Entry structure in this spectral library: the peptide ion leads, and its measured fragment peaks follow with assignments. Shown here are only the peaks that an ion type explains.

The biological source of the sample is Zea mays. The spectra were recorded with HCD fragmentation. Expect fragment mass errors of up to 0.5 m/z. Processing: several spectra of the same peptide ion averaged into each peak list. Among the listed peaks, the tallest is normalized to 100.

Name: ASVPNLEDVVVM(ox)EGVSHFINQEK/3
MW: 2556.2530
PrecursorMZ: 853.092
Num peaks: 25
147.2 13 y1
159.1 15 b2
240.2 21 b3-H2O
502.0 14 y8 2+
518.4 25 y4
631.4 18 y5
718.3 18 y12 2+
767.7 100 y13 2+
778.5 28 y6
817.2 30 y14 2+
866.7 29 y15 2+
915.6 17 y7
916.6 12 y7 M+1
924.0 17 y16 2+
988.7 27 y17 2+
1002.6 31 y8
1003.6 19 y8 M+1
1045.4 33 y18 2+
1150.9 38 y20 2+
1158.7 22 y10
1159.6 13 y10 M+1
1287.7 20 y11
1288.8 14 y11 M+1
1434.9 18 y12
1533.9 16 y13
Confidence: firm

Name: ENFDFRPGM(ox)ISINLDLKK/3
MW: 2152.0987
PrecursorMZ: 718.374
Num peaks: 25
147.2 24 y1
226.2 61 b2-H2O
244.2 40 b2
275.3 35 y2
373.3 20 b3-H2O
388.4 48 y3
488.3 20 b4-H2O
503.4 23 y4
616.5 25 y5
672.9 15 y12 2+
730.6 70 y6
731.5 21 y6 M+1
751.2 33 y13 2+
791.5 44 b6-H2O
824.8 100 y14 2+
843.6 49 y7
844.7 19 y7 M+1
882.3 97 y15 2+
930.7 67 y8
931.7 27 y8 M+1
945.5 17 b8-H2O
955.8 66 y16 2+
1043.7 18 y9
1092.5 27 b9-H2O
1093.5 23 b9-H2O M+1
Confidence: firm

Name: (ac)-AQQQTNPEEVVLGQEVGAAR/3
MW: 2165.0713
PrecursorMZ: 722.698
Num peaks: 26
175.2 12 y1
229.1 6 y2-NH3
242.1 23 b2
317.2 6 y3
370.2 6 b3
374.3 22 y4
455.3 17 y5-H2O
473.3 17 y5
474.3 6 y5 M+1
498.2 12 b4
599.3 11 b5
602.4 14 y6
603.3 7 y6 M+1
695.3 7 b6-H2O
713.3 7 b6
730.4 11 y7
787.4 100 y8
788.5 28 y8 M+1
883.5 6 y9-NH3
900.6 57 y9
901.6 21 y9 M+1
999.7 14 y10
1051.4 6 b9-NH3
1068.5 6 b9
1098.7 8 y11
1227.7 7 y12
Confidence: firm

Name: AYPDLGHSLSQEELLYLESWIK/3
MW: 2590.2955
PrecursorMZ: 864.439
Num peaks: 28
136.1 93 immonium Y
147.2 14 y1
159.2 11 immonium W
207.2 66 a2
235.3 14 b2
243.3 9 y2-NH3
260.3 16 y2
446.4 18 y3
533.5 52 y4
534.5 12 y4 M+1
650.1 11 b12 2+
662.5 41 y5
663.5 14 y5 M+1
714.6 22 b13 2+
770.9 9 b14 2+
775.6 57 y6
776.6 21 y6 M+1
938.6 100 y7
939.6 46 y7 M+1
954.6 8 b9
1051.7 51 y8
1052.7 27 y8 M+1
1164.8 19 y9
1165.7 13 y9 M+1
1179.4 29 y20 2+
1293.8 9 y10
1427.8 16 b13
1428.8 10 b13 M+1
Confidence: firm